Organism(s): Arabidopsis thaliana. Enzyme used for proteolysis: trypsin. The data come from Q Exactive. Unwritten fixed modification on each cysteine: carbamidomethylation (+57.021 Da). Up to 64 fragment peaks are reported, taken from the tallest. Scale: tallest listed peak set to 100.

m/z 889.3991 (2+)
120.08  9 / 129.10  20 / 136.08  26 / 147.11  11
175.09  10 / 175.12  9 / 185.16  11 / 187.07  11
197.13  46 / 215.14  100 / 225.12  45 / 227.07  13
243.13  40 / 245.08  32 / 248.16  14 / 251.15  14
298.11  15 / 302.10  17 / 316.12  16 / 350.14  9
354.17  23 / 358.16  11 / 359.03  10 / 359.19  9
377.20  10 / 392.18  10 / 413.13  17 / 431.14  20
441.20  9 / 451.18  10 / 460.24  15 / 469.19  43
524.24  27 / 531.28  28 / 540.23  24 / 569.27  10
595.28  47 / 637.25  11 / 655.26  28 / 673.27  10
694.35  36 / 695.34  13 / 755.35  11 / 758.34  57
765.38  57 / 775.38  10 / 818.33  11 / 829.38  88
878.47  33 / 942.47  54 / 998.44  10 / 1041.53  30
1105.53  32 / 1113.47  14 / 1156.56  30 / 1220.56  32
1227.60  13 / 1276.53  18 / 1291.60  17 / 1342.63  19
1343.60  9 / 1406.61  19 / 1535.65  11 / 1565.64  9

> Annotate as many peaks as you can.
y(1)-H2O (129.10); imm Y (136.08); y(1) (147.11); int(DA) (187.07); a(2) (215.14); b(2)-H2O (225.12); int(ED-H2O) (227.07); b(2) (243.13); int(ED) (245.08); y(2) (248.16); int(EDA-H2O) (298.11); int(DAD) (302.10); int(EDA) (316.12); int(ADY) (350.14); b(3)-H2O (354.17); int(LED) (358.16); y(3)-H2O (359.19); y(3) (377.20); int(DYL) (392.18); int(EDAD) (431.14); y(4)-CH4SO (460.24); b(4)-H2O (469.19); y(4) (524.24); y(5)-CH4SO (531.28); b(5)-H2O (540.23); y(5) (595.28); b(6)-H2O (655.26); b(6) (673.27); y(6)-CH4SO (694.35); y(6) (758.34); y(7)-CH4SO (765.38); b(7)-H2O (818.33); y(7) (829.38); y(8)-CH4SO (878.47); y(8) (942.47); y(9)-CH4SO (1041.53); y(9) (1105.53); y(10)-CH4SO (1156.56); y(10) (1220.56); y(11) (1291.60); y(12) (1406.61); y(13) (1535.65)

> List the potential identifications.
{"ELEDADYLAYAM[Oxidation]ETK": 0.99}

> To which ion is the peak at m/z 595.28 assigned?
m/z 595.28: y(5), the last 5 residues (AMETK), charge 1+.

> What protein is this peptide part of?
Monodehydroascorbate reductase 2 (MDAR2, Q93WJ8), residues 148 to 162; number of other genes with the same peptide: 2.

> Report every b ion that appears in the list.
b2 and b6.

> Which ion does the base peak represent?
At m/z 215.14 the ion is a(2), which denotes the first 2 residues (EL), charge 1+, minus CO.